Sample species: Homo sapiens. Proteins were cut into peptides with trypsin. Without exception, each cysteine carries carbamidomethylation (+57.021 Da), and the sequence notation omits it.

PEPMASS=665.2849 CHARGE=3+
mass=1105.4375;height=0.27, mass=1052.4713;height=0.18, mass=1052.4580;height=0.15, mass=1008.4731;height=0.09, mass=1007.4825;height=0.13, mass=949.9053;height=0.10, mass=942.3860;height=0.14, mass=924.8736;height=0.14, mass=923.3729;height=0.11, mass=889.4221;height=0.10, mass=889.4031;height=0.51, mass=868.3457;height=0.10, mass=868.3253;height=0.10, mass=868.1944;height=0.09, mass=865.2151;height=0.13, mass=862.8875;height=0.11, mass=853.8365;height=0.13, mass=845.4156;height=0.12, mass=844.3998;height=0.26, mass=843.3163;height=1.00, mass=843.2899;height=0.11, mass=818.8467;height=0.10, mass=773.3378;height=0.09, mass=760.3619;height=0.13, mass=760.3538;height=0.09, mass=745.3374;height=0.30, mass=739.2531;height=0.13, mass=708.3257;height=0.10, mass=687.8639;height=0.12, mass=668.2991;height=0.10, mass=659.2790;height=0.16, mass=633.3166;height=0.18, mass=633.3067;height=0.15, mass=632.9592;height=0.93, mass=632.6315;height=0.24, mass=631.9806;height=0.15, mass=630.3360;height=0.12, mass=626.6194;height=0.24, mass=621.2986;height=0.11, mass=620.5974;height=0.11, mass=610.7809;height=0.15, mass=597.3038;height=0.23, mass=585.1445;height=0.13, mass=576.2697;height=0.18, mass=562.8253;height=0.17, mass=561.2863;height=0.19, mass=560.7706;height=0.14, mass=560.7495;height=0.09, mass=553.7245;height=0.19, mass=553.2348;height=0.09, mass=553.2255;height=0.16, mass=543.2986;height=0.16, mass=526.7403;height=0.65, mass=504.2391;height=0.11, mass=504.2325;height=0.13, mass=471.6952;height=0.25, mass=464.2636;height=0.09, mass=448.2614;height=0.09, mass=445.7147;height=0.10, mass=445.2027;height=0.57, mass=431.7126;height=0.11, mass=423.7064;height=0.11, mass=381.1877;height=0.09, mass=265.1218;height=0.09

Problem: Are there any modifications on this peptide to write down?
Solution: Yes, it is modified: phosphorylation on S10.

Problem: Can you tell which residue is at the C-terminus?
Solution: Lysine, i.e. K.

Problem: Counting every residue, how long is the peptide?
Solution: It has 16 residues.

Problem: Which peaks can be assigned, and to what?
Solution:
- y7, 843.3163
- b8^2, 526.7403
- b7^2, 445.2027
- b7, 889.4031
- y7-H3PO4, 745.3374
- y9, 1105.4375
- y8-H3PO4, 844.3998
- y8^2, 471.6952
- prec-H3PO4^3, 632.6315
- b5, 597.3038
- y5, 561.2863
- y9^2 iso1, 553.7245
- b9^2, 576.2697
- b8, 1052.4713
- prec-H2O^3, 659.2790
- y9^2, 553.2255
- b10-H3PO4^2, 610.7809
- y8, 942.3860
- y9-H3PO4, 1007.4825
- b6, 760.3619
- y9-H3PO4^2, 504.2391
- b14-H3PO4^2, 818.8467
- b11-H3PO4^2, 668.2991

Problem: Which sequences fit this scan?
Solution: PVRDEYEYVS(+79.97)DDGELK, probability 99%

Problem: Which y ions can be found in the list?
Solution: y5, y7, y8 and y9.